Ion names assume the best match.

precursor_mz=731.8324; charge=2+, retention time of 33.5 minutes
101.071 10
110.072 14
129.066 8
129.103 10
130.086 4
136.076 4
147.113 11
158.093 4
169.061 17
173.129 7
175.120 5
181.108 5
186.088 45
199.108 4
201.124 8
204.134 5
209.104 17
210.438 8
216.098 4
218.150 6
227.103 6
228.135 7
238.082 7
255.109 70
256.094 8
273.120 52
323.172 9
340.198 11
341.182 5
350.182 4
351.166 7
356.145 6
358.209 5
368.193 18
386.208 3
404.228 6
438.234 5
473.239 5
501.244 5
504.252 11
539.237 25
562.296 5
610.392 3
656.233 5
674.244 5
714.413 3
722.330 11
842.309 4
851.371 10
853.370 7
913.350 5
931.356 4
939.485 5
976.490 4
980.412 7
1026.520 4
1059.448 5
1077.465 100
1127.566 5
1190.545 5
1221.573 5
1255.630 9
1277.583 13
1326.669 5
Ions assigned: y1 +K 147.113, y2 +A 218.150, y3 +W 404.228, y5 +GT 562.296, y6 +C(cam) 722.330, y7 +E 851.371, y8 +E 980.412, y9 +P 1077.465, y9(2+) 539.237, y10 +L 1190.545, y11 +S 1277.583, b2 +GQ 186.088, b3 +S 273.120, b10 1059.448, y1-18 129.103, y1-17 130.086, y2-17 201.124, b2-17 169.061, b3-18 255.109, b3-17 256.094, b4-18 368.193, a2 158.093, internal-PE-28 199.108, internal-QS 216.098, internal-PE 227.103, internal-PEE 356.145, internal-PEEC(cam)GT 674.244, imm(Q) 101.071
Peptide: GQSLPEEC(cam)GTWAK
Confidence: 99%
Alternatives: none found
Modifications: carbamidomethylation on C8
Formula: C62H95N17O22S
Calculated monoisotopic mass: 1461.6558 Da
Precursor mass error: -3.8 ppm
Matched intensity: 68%
Backbone bonds with an ion: 10 of 12
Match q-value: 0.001
Precursor neutral mass: 1461.650 Da

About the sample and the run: Proteolysis: trypsin. The instrument in this experiment was Q Exactive HF.